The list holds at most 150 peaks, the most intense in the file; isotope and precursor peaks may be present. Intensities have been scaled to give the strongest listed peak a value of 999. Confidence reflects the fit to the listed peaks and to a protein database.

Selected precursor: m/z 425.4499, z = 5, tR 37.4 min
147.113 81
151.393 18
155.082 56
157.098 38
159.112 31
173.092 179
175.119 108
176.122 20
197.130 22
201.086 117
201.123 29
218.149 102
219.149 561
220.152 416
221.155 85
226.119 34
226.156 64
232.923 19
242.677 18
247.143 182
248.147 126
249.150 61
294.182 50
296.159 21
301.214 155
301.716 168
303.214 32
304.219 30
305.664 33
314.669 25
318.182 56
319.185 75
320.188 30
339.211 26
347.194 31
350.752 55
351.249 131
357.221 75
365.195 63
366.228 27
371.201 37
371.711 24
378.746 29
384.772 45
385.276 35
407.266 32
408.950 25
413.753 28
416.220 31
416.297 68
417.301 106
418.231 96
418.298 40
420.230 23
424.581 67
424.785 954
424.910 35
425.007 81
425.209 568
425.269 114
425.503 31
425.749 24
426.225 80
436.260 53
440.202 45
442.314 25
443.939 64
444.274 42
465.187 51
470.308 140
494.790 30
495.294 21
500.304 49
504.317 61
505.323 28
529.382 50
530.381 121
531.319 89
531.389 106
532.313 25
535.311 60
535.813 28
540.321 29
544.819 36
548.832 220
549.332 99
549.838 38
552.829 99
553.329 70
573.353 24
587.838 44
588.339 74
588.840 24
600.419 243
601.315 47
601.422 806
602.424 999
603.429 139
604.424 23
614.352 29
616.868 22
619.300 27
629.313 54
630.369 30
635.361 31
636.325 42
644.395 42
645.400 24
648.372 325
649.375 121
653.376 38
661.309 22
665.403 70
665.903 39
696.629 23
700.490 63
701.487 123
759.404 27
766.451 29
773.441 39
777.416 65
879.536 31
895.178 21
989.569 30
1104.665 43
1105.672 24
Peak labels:
y1 +K	147.113
y5	653.376
y6 +L	766.451
y7 +L	879.536
y9 +PQ	1104.665
y9²⁺	552.829
y10²⁺ +K	616.868
y11²⁺ +P	665.403
y11³⁺	443.939
y11³⁺ iso1	444.274
y9²⁺ iso1	553.329
y11²⁺ iso1	665.903
y9 iso1	1105.672
Ranked matches:
* NGNRGPVVPKPQLLQQHIK (fairly confident, 90%)
Modifications: none; Elemental formula: C94H159N31O25; Calculated mass: 2122.2123 Da; Share of listed intensity explained: 6%; Cleavages seen: 7 of 18; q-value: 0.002; Source protein: Selenocysteine insertion sequence-binding protein 2-like (Secisbp2l, Q6A098); Residues: 167-185; Taxon: Mus musculus; Precursor neutral mass: 2122.213 Da

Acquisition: The material is from Mus musculus. Sample conditions: strain: NRAS-mutated mouse melanoma cells; material: cultured melanoma cells; medium: HAM F-12 with 10% fetal bovine serum; extract: anti-ARAF immunoprecipitation, on-bead tryptic digest. The protease used was trypsin. How were the spectra acquired? On Q Exactive HF-X, using HCD.